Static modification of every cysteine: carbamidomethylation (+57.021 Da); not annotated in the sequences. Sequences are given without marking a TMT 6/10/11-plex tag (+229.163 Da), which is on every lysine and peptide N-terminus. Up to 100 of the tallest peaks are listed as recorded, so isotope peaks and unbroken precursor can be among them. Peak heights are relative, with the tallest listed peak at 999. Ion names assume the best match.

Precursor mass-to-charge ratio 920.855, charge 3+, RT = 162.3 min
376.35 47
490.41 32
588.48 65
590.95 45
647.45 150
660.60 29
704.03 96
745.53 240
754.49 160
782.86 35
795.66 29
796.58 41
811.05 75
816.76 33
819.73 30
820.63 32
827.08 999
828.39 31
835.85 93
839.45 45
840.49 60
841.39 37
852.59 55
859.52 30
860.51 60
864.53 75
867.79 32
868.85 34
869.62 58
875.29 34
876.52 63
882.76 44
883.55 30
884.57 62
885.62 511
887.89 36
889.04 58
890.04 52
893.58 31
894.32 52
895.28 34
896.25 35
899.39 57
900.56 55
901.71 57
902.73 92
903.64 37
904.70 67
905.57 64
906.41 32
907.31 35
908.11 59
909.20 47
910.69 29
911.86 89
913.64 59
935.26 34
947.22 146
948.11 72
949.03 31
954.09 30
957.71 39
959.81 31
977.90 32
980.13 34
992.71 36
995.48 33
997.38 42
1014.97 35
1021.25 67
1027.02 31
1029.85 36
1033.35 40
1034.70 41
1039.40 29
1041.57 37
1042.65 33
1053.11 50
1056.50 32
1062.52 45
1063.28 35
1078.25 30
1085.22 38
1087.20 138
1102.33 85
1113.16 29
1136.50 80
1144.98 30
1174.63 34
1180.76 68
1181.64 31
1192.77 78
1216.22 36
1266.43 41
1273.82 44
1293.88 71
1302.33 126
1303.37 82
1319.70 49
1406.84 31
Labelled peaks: -
Best candidate: no reliable match
Observed mass: 2759.543 Da

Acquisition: Sample: Homo sapiens. Cleaved with trypsin. The mass spectrometer used was Orbitrap Fusion Lumos, with CID as the fragmentation method. MS2 resolution: low (0.5 m/z tolerance).